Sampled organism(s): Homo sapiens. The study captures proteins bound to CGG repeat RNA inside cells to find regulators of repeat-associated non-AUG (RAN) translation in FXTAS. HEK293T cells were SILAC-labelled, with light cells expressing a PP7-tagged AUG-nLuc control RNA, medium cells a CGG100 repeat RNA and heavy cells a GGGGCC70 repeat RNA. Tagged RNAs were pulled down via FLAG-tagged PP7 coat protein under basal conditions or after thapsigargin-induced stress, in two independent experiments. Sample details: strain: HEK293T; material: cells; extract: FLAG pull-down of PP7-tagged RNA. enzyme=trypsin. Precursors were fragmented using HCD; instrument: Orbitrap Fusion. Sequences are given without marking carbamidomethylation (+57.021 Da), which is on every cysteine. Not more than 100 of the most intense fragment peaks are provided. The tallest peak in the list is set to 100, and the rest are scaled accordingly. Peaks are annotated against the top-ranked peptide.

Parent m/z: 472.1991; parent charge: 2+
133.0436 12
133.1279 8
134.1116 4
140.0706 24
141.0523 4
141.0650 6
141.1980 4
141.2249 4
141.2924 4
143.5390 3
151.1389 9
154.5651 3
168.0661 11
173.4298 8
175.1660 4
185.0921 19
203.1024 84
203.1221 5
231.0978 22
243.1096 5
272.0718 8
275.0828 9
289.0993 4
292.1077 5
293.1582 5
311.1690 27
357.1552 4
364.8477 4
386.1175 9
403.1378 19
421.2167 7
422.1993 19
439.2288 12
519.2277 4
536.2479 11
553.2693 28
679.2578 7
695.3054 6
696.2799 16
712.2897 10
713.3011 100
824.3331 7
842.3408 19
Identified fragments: C(cam) immonium (133.04); y(1)-H2O (133.13); y(1)-NH3 (134.11); y(1) (151.14); a(2) (203.10); b(2) (231.10); NQ internal (243.11); CN internal (275.08); QC internal (289.10); y(2)-H2O (293.16); y(2) (311.17); y(5) 2+ (357.16); CNQ internal (403.14); y(3)-H2O (421.22); y(3)-NH3 (422.20); y(3) (439.23); y(4)-NH3 (536.25); y(4) (553.27); y(5)-NH3 (696.28); y(5) (713.30); y(6)-H2O (824.33); y(6) (842.34)
First choice: TECNQCK[+4.0251] [99%]
Modifications: a SILAC label on K7
Calculated mass: 942.3837 Da
Share of listed intensity explained: 74%
Backbone bonds with an ion: 6 of 6
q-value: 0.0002
Protein match: RNA-binding protein EWS (EWSR1, Q01844)
Location: 538-544
Organism: Homo sapiens
Neutral mass: 942.384 Da
Residues the ladder does not order: none